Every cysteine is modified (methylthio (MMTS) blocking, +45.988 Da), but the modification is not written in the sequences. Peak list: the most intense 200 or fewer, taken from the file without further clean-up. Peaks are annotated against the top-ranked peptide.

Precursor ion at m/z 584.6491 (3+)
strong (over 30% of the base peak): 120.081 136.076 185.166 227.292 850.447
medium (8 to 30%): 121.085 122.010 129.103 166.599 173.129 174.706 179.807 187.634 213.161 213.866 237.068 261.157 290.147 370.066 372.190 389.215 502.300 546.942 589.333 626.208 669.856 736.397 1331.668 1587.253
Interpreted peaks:
* 261.157 = y2 +NK
* 389.215 = y3 +Q
* 502.300 = y4 +I
* 589.333 = y5 +S
* 736.397 = y6 +F
* 850.447 = y7 +N
* 213.161 = b2 +VL
* 129.103 = y1-H2O
* 372.190 = y3-NH3
* 185.166 = a2
* 120.081 = Imm-F
* 121.085 = Imm-F M+1
Matches:
1) VLVDTNFINFSIQNK (99%)
Modifications: none | Theoretical neutral mass: 1750.9254 Da | Explained intensity: 50% | Measured neutral mass: 1750.925 Da | Residues whose order the peaks leave open: V1-L2, V3-I8, N14-K15

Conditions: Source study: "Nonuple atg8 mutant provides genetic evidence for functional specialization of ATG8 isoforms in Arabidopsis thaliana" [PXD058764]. The sample was sourced from Arabidopsis thaliana. Conditions of this sample: strain: Col-0; material: seedlings, 7-day-old; extract: streptavidin pull-down of biotinylated proteins, on-bead trypsin digest. Digested with trypsin. Data were collected with HCD fragmentation on Orbitrap Exploris 480.